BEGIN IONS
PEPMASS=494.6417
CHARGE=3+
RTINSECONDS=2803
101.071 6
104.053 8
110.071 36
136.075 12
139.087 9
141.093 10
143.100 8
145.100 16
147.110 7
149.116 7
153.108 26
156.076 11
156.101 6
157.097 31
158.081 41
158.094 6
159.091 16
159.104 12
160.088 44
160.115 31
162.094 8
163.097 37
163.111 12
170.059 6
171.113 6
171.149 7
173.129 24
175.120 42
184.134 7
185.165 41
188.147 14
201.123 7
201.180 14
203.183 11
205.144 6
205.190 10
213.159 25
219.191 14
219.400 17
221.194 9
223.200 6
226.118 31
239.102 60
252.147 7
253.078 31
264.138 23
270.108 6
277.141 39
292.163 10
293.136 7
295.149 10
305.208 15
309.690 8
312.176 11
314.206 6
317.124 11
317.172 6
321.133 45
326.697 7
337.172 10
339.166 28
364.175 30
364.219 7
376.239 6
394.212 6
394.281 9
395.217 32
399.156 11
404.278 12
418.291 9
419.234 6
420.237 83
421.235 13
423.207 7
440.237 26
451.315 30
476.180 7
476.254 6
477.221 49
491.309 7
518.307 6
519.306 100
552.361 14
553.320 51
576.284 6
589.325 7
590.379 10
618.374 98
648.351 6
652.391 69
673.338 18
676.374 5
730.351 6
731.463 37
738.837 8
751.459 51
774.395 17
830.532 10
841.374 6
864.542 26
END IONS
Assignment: [iTRAQ8plex]-DVVLVVLQHR (prob. 0.99)
Calculated mass: 1480.9033 Da
Precursor mass error: +0.0 ppm
Cleavages seen: 9 of 9
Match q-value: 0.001
Observed mass: 1480.903 Da
Residues the ladder does not order: none
Peak identities: y1 = 175.120 | y2 = 312.176 | y3 = 440.237 | y4 = 553.320 | y5 = 652.391 | y5 2+ = 326.697 | y6 = 751.459 | y6 2+ = 376.239 | y7 = 864.542 | b1 = 420.237 | b2 = 519.306 | b3 = 618.374 | b4 = 731.463 | b5 = 830.532 | y1-NH3 = 158.094 | y2-NH3 = 295.149 | y3-NH3 = 423.207 | a2 = 491.309 | a3 = 590.379 | immonium Q = 101.071 | immonium H = 110.071

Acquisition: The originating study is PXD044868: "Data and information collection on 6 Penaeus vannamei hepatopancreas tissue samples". The analysed material came from Penaeus vannamei. Conditions of this sample: material: hepatopancreas; treatment: white spot syndrome virus infection; time: 12 h post infection. Protease used: trypsin. Measured on Q Exactive HF.